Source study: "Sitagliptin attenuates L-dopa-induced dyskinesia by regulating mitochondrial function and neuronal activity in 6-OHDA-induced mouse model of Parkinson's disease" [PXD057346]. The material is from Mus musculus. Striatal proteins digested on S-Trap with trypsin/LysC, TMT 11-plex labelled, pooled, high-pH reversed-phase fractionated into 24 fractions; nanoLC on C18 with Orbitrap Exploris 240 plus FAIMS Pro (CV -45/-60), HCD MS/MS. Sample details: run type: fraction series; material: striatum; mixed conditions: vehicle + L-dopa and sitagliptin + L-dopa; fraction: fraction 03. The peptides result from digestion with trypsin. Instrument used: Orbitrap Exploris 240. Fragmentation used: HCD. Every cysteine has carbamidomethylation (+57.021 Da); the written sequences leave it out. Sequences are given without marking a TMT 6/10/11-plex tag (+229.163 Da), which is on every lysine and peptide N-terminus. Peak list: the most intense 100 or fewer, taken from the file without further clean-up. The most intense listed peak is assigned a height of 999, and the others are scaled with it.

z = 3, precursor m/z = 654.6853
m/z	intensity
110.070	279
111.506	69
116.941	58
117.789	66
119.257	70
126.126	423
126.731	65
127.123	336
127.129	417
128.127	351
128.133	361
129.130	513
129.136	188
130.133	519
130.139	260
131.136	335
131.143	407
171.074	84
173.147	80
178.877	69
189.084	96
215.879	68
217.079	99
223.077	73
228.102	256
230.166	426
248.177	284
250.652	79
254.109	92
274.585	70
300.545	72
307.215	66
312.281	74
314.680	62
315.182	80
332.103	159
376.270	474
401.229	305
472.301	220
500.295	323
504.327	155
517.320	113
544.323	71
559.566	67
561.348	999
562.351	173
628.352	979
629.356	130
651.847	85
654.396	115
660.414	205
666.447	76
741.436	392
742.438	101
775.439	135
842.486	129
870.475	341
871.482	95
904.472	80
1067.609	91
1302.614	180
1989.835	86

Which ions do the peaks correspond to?
* 561.348 = y3+
* 628.352 = b4+
* 130.133 = reporter ion
* 129.130 = reporter ion
* 376.270 = y1+
* 230.166 = whole tag
* 126.126 = reporter ion
* 127.129 = reporter ion
* 131.143 = reporter ion
* 741.436 = b5+
* 128.133 = reporter ion
* 128.127 = reporter ion
* 870.475 = b6+
* 127.123 = reporter ion
* 131.136 = reporter ion
* 500.295 = b3+
* 401.229 = b2+
* 130.139 = reporter ion
* 472.301 = a3+
* 660.414 = y4+
* 129.136 = reporter ion
* 1302.614 = b10+
* 562.351 = y3+ 13C
* 332.103 = internal SED
* 504.327 = y2+
* 775.439 = y5+
* 629.356 = b4+ 13C
* 842.486 = a6+
* 742.438 = b5+ 13C
* 217.079 = internal SE
* 189.084 = internal TS
* 871.482 = b6+ 13C
* 171.074 = internal TS-H2O
* 904.472 = y6+
* 544.323 = y3-NH3+

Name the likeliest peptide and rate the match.
GNVQLETSEDVGQK
Estimated confidence: good, 90%

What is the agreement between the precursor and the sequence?
Calculated m/z: 654.6897; error: -6.6 ppm.

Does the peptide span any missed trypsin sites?
None.

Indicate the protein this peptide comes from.
Inositol-trisphosphate 3-kinase A (Itpka, Q8R071), residues 149 to 162.

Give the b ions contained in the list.
b2, b3, b4, b5, b6 and b10.